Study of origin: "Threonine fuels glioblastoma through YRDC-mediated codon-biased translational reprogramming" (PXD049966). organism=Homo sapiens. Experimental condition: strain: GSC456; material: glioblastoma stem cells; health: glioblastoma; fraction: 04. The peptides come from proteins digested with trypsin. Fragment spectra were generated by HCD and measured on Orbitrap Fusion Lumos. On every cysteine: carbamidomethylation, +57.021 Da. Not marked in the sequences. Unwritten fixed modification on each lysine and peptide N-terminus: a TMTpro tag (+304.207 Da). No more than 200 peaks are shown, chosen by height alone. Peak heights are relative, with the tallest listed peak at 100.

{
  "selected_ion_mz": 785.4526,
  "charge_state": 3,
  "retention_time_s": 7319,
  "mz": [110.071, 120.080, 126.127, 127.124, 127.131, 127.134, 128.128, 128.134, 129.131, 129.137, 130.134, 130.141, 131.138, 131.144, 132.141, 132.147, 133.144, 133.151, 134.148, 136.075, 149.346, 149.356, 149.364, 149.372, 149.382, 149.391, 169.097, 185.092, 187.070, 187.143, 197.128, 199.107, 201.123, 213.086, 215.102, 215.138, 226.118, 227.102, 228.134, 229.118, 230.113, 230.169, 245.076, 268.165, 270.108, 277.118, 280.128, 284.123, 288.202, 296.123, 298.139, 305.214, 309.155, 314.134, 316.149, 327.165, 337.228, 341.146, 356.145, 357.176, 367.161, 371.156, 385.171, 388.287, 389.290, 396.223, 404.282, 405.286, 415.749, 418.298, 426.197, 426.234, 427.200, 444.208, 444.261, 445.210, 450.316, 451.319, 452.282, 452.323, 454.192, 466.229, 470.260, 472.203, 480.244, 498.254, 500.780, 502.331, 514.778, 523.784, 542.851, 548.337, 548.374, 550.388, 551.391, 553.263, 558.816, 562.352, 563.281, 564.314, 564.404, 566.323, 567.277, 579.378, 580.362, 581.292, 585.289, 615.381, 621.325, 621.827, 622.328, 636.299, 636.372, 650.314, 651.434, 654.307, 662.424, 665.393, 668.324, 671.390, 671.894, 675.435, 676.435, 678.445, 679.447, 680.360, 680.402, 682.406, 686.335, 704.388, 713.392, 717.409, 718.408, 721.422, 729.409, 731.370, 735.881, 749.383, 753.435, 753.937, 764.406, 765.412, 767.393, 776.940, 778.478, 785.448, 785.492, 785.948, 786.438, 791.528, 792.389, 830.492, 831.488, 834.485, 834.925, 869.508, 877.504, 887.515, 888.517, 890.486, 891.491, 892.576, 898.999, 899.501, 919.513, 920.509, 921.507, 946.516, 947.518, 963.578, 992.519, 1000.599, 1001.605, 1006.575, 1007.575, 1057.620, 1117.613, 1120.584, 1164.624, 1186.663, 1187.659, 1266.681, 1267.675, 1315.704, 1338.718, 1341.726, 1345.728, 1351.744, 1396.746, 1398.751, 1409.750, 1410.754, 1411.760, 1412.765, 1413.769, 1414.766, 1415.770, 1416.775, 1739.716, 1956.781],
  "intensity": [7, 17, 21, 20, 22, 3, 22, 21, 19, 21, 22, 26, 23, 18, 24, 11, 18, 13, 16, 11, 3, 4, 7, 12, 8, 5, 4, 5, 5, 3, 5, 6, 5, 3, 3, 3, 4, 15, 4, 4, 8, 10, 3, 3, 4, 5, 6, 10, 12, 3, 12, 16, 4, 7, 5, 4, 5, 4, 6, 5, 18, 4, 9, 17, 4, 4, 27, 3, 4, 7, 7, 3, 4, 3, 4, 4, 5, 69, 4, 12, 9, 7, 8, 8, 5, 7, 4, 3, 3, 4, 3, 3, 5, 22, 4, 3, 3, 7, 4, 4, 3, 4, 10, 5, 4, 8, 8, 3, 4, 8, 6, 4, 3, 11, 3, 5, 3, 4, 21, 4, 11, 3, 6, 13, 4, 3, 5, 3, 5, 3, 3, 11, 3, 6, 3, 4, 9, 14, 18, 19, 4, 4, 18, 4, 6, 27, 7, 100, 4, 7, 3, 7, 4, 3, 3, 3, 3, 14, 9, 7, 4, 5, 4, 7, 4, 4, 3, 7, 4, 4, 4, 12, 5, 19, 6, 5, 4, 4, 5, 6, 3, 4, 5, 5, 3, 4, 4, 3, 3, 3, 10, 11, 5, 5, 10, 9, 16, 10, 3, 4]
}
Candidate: VPSELGLGEEFTIQVK (99%)
Formula: C95[13C]14H178N20[15N]4O32
Monoisotopic mass: 2353.3390 Da
Error: -1.3 ppm
Matched intensity: 39%
Bond coverage: 13 of 15
Protein match: Protein-associating with the carboxyl-terminal domain of ezrin (SCYL3, Q8IZE3)
Position in protein: 649-664
Organism: Homo sapiens
Stretches of unproven order: P2-E4
Labelled peaks:
  451.319 y1 +K
  550.388 y2 +V
  678.445 y3 +Q
  791.528 y4 +I
  892.576 y5 +T
  404.282 b1 +V
  717.409 b4 +PSE
  830.492 b5 +L
  887.515 b6 +G
  1000.599 b7 +L
  1057.620 b8 +G
  1186.663 b9 +E
  1315.704 b10 +E
  869.508 b6-18
  785.448 precursor^3+
  228.134 GLG internal
  296.123 PSE-18 internal
  314.134 PSE internal
  357.176 GLGE internal
  120.080 immonium F
  305.214 tag ion
  126.127 reporter
  127.124 reporter
  127.131 reporter
  127.134 reporter
  128.128 reporter
  128.134 reporter
  129.131 reporter
  129.137 reporter
  130.134 reporter
  130.141 reporter
  131.138 reporter
  131.144 reporter
  132.141 reporter
  132.147 reporter
  133.144 reporter
  133.151 reporter
  134.148 reporter
  405.286 b1 iso1
  452.323 y1 iso1
  551.391 y2 iso1
  679.447 y3 iso1
  718.408 b4 iso1
  831.488 b5 iso1
  888.517 b6 iso1
  1001.605 b7 iso1
  1187.659 b9 iso1